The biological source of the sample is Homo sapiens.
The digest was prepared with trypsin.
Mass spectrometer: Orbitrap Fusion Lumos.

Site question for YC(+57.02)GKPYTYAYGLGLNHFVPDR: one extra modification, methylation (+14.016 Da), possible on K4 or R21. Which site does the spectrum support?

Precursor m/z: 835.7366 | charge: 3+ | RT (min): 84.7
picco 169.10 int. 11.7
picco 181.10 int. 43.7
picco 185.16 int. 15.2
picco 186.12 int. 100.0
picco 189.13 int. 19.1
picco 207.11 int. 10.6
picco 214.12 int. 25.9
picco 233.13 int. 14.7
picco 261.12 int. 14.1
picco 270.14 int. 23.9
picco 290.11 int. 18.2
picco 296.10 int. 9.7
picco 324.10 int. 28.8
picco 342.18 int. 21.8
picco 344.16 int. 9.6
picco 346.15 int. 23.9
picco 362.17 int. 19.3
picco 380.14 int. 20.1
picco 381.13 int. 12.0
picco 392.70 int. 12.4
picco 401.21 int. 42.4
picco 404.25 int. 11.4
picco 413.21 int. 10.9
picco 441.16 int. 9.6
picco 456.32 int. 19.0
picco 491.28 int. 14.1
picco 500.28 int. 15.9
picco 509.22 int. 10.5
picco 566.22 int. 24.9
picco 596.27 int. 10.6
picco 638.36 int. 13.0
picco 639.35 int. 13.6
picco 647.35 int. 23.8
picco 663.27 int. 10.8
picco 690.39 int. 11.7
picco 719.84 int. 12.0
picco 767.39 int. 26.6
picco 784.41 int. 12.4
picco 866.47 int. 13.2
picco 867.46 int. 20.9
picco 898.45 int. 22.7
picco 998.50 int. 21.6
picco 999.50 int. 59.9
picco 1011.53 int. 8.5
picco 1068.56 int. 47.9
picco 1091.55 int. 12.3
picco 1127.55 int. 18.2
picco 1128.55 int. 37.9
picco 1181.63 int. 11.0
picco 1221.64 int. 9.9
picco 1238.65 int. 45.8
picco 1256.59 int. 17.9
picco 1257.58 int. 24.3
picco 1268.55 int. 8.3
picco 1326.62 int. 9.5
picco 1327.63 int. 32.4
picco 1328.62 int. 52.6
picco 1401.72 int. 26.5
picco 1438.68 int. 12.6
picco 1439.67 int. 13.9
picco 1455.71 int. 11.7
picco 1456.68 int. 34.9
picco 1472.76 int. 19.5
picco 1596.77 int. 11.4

A modification at R21 accounts for y3 at 401.21, y9 at 1068.56 and y11 at 1238.65, whereas one at K4 does not. Assigned site R21: YC(+57.02)GKPYTYAYGLGLNHFVPDR(+14.02).

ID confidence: 85%
Annotation:
  189.13 y1
  401.21 y3
  500.28 y4
  647.35 y5
  784.41 y6
  392.70 y6^2
  898.45 y7
  1011.53 y8
  1068.56 y9
  1181.63 y10
  1238.65 y11
  1401.72 y12
  1472.76 y13
  1091.55 y19^2
  324.10 b2
  381.13 b3
  509.22 b4
  767.39 y6-17
  1221.64 y11-17
  296.10 a2
  344.16 int(PYT-18)
  346.15 int(C(+57.02)GK)
  362.17 int(PYT)
  596.27 int(PYTYA)